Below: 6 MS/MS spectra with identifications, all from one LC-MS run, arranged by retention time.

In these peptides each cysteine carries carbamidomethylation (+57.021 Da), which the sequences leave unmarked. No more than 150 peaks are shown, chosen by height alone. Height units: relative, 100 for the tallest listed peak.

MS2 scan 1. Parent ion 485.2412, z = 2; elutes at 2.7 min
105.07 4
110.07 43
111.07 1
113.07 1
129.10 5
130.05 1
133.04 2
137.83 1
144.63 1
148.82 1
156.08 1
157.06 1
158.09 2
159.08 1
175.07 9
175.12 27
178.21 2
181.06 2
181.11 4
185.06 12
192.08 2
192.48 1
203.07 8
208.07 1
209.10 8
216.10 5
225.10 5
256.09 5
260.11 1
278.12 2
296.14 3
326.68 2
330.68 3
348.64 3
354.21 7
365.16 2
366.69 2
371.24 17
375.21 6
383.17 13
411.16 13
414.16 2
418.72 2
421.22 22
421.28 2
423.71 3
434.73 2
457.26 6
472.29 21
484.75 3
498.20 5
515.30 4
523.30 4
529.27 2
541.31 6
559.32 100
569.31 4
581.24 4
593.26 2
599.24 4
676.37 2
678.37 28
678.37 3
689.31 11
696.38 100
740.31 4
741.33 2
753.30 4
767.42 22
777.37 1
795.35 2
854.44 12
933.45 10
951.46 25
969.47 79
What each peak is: 175.12 -> y1 | 371.24 -> y3 | 472.29 -> y4 | 559.32 -> y5 | 696.38 -> y6 | 767.42 -> y7 | 854.44 -> y8 | 203.07 -> b2 | 411.16 -> b4 | 498.20 -> b5 | 599.24 -> b6 | 795.35 -> b8 | 158.09 -> y1-17 | 354.21 -> y3-17 | 541.31 -> y5-18 | 678.37 -> y6-18 | 375.21 -> y7-18^2 | 418.72 -> y8-18^2 | 185.06 -> b2-18 | 256.09 -> b3-18 | 581.24 -> b6-18 | 175.07 -> a2 | 383.17 -> a4 | 969.47 -> prec | 159.08 -> internal SA | 181.11 -> internal AH-28 | 209.10 -> internal AH | 225.10 -> internal HS | 278.12 -> internal SAH-18 | 296.14 -> internal SAH | 110.07 -> immonium H | 111.07 -> immonium H isotope
Rank 1: DSAHSTPVR (almost certain, 99%)

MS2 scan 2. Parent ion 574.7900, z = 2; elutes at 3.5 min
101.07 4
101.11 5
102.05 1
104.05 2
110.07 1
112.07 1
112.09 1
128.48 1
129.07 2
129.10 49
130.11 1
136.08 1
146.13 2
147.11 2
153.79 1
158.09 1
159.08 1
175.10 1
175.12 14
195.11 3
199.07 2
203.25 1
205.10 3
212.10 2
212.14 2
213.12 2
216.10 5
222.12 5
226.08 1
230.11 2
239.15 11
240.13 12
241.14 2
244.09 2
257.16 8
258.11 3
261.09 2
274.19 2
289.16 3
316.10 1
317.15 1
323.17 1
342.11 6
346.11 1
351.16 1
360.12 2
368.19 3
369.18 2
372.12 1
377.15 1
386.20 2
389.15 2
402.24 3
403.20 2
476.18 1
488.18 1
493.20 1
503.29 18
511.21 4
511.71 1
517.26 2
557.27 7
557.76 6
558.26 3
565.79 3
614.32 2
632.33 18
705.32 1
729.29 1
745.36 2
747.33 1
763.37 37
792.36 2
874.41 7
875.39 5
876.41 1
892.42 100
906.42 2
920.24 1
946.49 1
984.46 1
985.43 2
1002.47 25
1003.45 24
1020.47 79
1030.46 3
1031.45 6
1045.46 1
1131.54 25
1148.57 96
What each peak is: 175.12 -> y1 | 274.19 -> y2 | 402.24 -> y3 | 503.29 -> y4 | 632.33 -> y5 | 763.37 -> y6 | 892.42 -> y7 | 1020.47 -> y8 | 257.16 -> b2 | 386.20 -> b3 | 747.33 -> b6 | 875.39 -> b7 | 158.09 -> y1-17 | 614.32 -> y5-18 | 745.36 -> y6-18 | 874.41 -> y7-18 | 1002.47 -> y8-18 | 1003.45 -> y8-17 | 239.15 -> b2-18 | 240.13 -> b2-17 | 368.19 -> b3-18 | 369.18 -> b3-17 | 101.11 -> a1 | 565.79 -> prec-18^2 | 1148.57 -> prec | 212.10 -> internal TQ-18 | 230.11 -> internal TQ | 258.11 -> internal QE | 261.09 -> internal EM | 389.15 -> internal QEM | 101.07 -> immonium Q | 102.05 -> immonium E | 104.05 -> immonium M | 112.09 -> immonium R-17 | 241.14 -> b2-17 isotope
Rank 1: KQEMETQVR (almost certain, 99%)

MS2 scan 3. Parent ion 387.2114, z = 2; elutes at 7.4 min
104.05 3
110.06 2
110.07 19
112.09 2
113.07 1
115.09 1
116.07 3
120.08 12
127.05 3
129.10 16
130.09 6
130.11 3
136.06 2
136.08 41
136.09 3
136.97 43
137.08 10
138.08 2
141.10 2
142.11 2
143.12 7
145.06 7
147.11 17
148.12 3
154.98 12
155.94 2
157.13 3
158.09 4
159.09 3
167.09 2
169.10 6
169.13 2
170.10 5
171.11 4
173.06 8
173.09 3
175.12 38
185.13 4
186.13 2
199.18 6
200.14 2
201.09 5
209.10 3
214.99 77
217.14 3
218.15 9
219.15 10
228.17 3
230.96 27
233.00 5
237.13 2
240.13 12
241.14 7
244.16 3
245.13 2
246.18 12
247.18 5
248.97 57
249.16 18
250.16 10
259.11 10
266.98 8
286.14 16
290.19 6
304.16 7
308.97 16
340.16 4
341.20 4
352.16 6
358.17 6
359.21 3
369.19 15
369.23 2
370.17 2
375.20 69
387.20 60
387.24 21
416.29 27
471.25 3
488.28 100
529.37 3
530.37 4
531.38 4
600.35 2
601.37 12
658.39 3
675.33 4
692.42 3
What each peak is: 175.12 -> y1 | 304.16 -> y2 | 375.20 -> y3 | 488.28 -> y4 | 601.37 -> y5 | 658.39 -> y6 | 173.06 -> b2 | 286.14 -> b3 | 158.09 -> y1-17 | 358.17 -> y3-17 | 471.25 -> y4-17 | 145.06 -> a2 | 112.09 -> immonium R-17
Rank 1: DGLLAER (almost certain, 99%)

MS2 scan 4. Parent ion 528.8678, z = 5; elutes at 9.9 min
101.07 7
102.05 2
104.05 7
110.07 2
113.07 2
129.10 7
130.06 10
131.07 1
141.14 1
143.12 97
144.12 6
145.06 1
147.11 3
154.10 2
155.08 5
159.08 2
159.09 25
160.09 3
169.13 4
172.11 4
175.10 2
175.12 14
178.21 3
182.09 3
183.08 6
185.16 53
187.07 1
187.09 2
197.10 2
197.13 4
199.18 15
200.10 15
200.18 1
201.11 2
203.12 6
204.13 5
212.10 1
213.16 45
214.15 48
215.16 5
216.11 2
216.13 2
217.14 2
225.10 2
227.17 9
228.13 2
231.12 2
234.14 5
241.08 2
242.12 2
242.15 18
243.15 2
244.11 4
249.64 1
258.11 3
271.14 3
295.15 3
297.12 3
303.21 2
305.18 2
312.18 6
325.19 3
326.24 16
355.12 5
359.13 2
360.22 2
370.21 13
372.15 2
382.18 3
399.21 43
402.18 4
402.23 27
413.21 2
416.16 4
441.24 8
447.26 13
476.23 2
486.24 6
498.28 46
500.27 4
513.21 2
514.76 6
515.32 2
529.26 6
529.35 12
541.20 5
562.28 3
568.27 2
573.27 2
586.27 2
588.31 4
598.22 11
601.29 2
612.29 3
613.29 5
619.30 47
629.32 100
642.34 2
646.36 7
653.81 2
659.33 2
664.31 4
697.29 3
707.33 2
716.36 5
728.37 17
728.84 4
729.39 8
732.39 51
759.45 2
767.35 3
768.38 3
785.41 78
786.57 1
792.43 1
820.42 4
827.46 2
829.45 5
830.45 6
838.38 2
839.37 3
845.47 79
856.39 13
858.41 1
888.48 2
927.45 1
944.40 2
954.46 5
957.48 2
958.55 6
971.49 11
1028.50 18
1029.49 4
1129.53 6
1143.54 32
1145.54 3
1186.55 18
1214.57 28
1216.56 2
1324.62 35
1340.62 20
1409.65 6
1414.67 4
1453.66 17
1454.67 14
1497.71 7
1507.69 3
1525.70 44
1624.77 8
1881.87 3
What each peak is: 147.11 -> y1 | 234.14 -> y2 | 305.18 -> y3 | 402.23 -> y4 | 515.32 -> y5 | 646.36 -> y6 | 759.45 -> y7 | 888.48 -> y8 | 820.42 -> b8 | 957.48 -> b9 | 1129.53 -> b11 | 1186.55 -> b12 | 1340.62 -> b14 | 1525.70 -> b16 | 1624.77 -> b17 | 1881.87 -> b19 | 129.10 -> y1-18 | 216.13 -> y2-18 | 642.34 -> y12-17^2 | 197.10 -> b2-17 | 1507.69 -> b16-18 | 792.43 -> a8 | 1497.71 -> a16 | 101.07 -> immonium Q | 102.05 -> immonium E | 104.05 -> immonium M | 110.07 -> immonium H
Rank 1: GRPAPGFHHGDGPGNAVQEIMIPASK (highly likely, 90%)

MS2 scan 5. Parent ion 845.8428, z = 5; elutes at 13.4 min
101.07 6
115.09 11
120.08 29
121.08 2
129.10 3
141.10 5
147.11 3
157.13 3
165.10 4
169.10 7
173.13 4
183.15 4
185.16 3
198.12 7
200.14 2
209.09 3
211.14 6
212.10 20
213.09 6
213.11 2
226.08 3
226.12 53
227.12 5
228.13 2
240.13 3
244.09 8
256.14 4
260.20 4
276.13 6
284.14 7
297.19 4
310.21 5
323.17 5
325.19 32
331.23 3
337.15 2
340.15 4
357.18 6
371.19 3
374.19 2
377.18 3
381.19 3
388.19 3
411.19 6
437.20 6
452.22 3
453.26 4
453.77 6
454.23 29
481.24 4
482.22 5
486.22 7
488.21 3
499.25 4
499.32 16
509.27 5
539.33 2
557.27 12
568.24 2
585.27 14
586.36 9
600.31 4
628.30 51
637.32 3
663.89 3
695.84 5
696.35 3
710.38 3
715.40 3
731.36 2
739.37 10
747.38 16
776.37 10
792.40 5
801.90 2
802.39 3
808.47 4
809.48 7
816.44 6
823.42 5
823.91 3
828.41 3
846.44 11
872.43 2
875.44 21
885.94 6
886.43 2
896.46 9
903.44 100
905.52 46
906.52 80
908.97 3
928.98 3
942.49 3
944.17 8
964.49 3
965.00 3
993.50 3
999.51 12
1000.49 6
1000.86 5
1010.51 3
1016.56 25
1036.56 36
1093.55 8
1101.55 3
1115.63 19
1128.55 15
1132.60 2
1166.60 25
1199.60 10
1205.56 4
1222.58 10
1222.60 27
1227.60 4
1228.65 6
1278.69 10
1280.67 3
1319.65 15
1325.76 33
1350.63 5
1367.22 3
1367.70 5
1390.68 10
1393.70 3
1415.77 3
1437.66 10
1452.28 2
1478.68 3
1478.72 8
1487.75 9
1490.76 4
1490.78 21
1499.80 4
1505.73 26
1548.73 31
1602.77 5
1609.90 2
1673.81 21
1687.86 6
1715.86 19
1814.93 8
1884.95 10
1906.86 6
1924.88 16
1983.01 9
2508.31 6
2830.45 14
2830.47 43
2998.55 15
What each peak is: 147.11 -> y1 | 260.20 -> y2 | 331.23 -> y3 | 499.32 -> y5 | 586.36 -> y6 | 715.40 -> y7 | 816.44 -> y8 | 1016.56 -> y10 | 1115.63 -> y11 | 1325.76 -> y13 | 2508.31 -> y23 | 1367.22 -> y25^2 | 2830.47 -> y26 | 1415.77 -> y26^2 | 944.17 -> y26^3 | 2998.55 -> y28 | 1499.80 -> y28^2 | 486.22 -> b4 | 557.27 -> b5 | 628.30 -> b6 | 388.19 -> b7^2 | 903.44 -> b8 | 452.22 -> b8^2 | 1000.49 -> b9 | 1128.55 -> b10 | 1227.60 -> b11 | 1814.93 -> b17 | 129.10 -> y1-18 | 999.51 -> y10-17 | 993.50 -> y18-18^2 | 1490.78 -> y28-18^2 | 120.08 -> b2-17^2 | 600.31 -> a6 | 875.44 -> a8 | 240.13 -> internal PAA | 310.21 -> internal PIV | 323.17 -> internal PPQ | 325.19 -> internal PQV | 381.19 -> internal PWP | 101.07 -> immonium Q
Rank 1: VRDDAAFQPQVPAPPQPRPPGHEEPWPIVLSTESPAALK (almost certain, 99%)

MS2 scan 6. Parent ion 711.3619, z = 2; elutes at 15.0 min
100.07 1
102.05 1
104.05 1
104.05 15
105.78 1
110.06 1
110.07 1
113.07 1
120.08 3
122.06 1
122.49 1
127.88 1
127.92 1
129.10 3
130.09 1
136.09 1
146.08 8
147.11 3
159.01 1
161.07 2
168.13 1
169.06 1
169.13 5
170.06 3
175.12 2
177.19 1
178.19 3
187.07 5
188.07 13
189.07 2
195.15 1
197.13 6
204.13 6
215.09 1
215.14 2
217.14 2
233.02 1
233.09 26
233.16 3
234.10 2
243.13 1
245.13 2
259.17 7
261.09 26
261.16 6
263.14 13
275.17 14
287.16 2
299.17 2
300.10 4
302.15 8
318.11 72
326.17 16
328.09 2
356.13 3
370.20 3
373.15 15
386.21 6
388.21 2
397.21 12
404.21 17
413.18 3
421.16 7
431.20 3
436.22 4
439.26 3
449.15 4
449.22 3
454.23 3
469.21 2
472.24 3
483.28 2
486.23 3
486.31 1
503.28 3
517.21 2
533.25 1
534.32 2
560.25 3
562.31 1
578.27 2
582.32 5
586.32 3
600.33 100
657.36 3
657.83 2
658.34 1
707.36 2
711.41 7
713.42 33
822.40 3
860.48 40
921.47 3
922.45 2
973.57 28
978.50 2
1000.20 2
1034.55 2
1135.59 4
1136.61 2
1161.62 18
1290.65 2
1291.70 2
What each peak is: 147.11 -> y1 | 204.13 -> y2 | 275.17 -> y3 | 404.21 -> y4 | 503.28 -> y5 | 600.33 -> y6 | 713.42 -> y7 | 860.48 -> y8 | 973.57 -> y9 | 1161.62 -> y11 | 261.09 -> b2 | 318.11 -> b3 | 449.15 -> b4 | 129.10 -> y1-18 | 130.09 -> y1-17 | 582.32 -> y6-18 | 300.10 -> b3-18 | 233.09 -> a2 | 421.16 -> a4 | 161.07 -> internal GM-28 | 169.13 -> internal PV-28 | 187.07 -> internal EG | 189.07 -> internal GM | 197.13 -> internal PV | 217.14 -> internal ML-28 | 233.16 -> internal LF-28 | 245.13 -> internal ML | 261.16 -> internal LF | 302.15 -> internal GML | 326.17 -> internal PVE | 397.21 -> internal PVEA | 431.20 -> internal EGML | 449.22 -> internal GMLF | 454.23 -> internal PVEAG | 102.05 -> immonium E | 104.05 -> immonium M | 120.08 -> immonium F | 234.10 -> a2 isotope
Rank 1: MEGMLFLPVEAGK (almost certain, 99%)

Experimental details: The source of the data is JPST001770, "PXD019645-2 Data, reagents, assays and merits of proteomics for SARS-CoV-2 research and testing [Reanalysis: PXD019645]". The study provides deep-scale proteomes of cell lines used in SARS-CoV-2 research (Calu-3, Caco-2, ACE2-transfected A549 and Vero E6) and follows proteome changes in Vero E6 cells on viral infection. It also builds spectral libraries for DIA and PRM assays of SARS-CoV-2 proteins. Proteolysis: trypsin. The mass spectrometer used for acquisition was Orbitrap Fusion Lumos.